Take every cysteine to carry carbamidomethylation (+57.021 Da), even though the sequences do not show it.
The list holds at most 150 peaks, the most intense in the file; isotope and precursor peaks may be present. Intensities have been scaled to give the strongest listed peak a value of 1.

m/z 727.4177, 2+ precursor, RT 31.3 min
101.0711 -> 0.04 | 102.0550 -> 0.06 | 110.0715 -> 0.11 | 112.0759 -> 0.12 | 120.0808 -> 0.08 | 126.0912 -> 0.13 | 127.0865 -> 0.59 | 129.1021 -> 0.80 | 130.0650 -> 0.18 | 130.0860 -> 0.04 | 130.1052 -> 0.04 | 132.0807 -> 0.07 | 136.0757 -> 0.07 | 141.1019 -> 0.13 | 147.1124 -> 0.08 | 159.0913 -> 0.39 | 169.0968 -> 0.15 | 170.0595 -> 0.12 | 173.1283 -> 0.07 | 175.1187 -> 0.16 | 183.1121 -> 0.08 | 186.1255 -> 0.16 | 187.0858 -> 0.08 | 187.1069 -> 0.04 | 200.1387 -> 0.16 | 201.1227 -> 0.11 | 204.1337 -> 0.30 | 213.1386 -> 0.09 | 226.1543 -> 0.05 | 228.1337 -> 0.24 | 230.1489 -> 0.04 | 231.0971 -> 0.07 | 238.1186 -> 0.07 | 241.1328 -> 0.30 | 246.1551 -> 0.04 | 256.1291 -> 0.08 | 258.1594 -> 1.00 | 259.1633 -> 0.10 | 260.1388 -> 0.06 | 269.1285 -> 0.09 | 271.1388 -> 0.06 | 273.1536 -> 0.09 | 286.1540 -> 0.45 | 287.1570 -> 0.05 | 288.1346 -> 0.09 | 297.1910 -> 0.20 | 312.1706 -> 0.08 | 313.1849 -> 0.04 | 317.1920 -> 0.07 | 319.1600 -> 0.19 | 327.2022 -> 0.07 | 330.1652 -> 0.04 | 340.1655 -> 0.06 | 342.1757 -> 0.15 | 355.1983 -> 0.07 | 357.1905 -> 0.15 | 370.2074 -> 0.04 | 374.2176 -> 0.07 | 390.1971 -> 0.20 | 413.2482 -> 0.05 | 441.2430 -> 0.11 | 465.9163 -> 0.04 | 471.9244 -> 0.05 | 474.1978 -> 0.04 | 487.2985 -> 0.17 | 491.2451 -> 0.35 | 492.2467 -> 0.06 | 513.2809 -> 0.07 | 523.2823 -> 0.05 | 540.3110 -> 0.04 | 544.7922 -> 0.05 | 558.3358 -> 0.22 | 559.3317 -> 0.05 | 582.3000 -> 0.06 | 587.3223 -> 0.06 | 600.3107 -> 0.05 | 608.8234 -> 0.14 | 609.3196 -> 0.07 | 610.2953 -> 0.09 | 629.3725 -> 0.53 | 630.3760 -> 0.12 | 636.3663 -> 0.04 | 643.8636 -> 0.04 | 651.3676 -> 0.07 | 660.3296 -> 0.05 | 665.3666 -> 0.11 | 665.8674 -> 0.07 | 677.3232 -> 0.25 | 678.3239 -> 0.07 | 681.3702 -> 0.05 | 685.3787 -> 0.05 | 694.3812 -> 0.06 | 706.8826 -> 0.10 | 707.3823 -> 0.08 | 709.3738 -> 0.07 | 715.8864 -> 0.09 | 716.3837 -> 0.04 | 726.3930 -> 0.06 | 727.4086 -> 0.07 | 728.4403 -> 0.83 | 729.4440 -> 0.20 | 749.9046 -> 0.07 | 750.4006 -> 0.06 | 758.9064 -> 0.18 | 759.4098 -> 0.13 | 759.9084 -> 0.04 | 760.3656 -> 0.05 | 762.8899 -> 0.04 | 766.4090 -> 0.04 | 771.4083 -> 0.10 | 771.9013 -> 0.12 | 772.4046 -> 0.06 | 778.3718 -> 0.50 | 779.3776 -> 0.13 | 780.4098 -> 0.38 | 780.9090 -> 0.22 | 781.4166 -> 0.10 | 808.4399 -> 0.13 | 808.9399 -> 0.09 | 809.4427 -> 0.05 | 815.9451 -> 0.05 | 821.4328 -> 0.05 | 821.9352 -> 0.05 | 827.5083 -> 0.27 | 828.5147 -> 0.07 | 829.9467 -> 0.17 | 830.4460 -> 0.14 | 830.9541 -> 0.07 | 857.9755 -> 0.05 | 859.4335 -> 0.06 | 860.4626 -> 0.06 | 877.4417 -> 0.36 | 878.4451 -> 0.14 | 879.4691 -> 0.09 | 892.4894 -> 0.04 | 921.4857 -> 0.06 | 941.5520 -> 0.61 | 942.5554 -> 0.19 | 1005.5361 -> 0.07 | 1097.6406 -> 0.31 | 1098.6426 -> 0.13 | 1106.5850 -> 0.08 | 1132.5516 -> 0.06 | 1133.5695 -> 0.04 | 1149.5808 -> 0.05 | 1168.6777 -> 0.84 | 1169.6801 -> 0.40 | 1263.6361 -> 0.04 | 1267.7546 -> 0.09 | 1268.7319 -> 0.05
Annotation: imm W = 159.0913, y1+ = 175.1187, y2+ = 246.1551, a2+ = 258.1594, a2+ 13C = 259.1633, b2+ = 286.1540, b2+ 13C = 287.1570, int(NVV) = 313.1849, y3+ = 317.1920, int(VAK(+27.99)) = 327.2022, int(AK(+27.99)N) = 342.1757, b3+ = 357.1905, int(K(+27.99)NV) = 370.2074, y4-NH3+ = 413.2482, int(VAK(+27.99)N) = 441.2430, y5+ = 487.2985, b4+ = 513.2809, y6+ = 558.3358, b5-NH3+ = 610.2953, y7+ = 629.3725, y7+ 13C = 630.3760, b7-NH3+ = 808.4399, b7-NH3+ 13C = 809.4427, y9+ = 827.5083, y9+ 13C = 828.5147, b8-NH3+ = 879.4691, y10+ = 941.5520, y10+ 13C = 942.5554, y11+ = 1097.6406, y11+ 13C = 1098.6426, y12+ = 1168.6777, y12+ 13C = 1169.6801, y13+ = 1267.7546
Best candidate: WVAK(+27.99)NVVAAGLAAR
Reliability: 0.90
Chemical formula: C66H108N20O17
Error: +0.5 ppm
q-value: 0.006
From protein: S-adenosylmethionine synthase (metK, Q9L0Y3)
Residues: 298-311
Neutral mass: 1452.821 Da
Residues whose order the peaks leave open: G10-L11

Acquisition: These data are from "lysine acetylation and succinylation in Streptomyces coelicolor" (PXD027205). Origin (species): Streptomyces coelicolor. Experimental condition: strain: M145; material: mycelium cells; medium: TSB with 50 mM glucose; time: log phase, 2 days. Digestion of the proteins employed trypsin. The fragmentation method was HCD, and the measurements were made on Q Exactive HF-X.